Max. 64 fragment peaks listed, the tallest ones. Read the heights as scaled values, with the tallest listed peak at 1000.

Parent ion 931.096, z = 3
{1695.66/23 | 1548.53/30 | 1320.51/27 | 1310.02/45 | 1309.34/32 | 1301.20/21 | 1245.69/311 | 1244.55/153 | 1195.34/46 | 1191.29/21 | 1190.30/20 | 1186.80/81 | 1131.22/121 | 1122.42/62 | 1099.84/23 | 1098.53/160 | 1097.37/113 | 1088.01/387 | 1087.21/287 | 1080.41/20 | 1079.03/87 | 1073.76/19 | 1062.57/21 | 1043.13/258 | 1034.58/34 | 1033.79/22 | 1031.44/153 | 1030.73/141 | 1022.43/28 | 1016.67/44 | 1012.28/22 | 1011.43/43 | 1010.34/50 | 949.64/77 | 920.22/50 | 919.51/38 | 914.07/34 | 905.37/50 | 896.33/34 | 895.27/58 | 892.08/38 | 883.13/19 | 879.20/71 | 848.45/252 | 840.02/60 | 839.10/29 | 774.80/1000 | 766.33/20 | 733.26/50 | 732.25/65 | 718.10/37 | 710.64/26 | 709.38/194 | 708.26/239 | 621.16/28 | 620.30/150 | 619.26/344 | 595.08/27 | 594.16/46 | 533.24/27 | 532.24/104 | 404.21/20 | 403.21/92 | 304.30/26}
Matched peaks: 403.21 [y3], 404.21 [y3 iso1], 532.24 [y4], 533.24 [y4 iso1], 594.16 [b3], 619.26 [y5], 620.30 [y5 iso1], 708.26 [b4], 732.25 [y6], 774.80 [b11(2+)], 895.27 [y7], 896.33 [y7 iso1], 1010.34 [y8], 1030.73 [b15(2+)], 1062.57 [b7], 1080.41 [y9-NH3], 1087.21 [b16(2+)], 1097.37 [y9], 1244.55 [y10], 1320.51 [b9]
Peptide call: (+229.16)-SYNNPPC(+57.02)EENLFSDYISEVER, near certain, 99%
PTMs: a TMT 6/10/11-plex tag on the N-terminus and carbamidomethylation on C7
Formula: C118[13C]4H180N29[15N]O43S
Calculated mass: 2790.2646 Da
Matched intensity: 48%
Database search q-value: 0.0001
From protein: Glutamate receptor ionotropic, NMDA 2B (Grin2b, Q01097)
Precursor neutral mass: 2790.266 Da

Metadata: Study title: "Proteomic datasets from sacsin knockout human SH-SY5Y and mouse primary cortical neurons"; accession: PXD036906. The sample analysed here came from Mus musculus. Protein cleavage by trypsin. Fragmentation type: CID. Fragment m/z values are accurate only to about 0.5.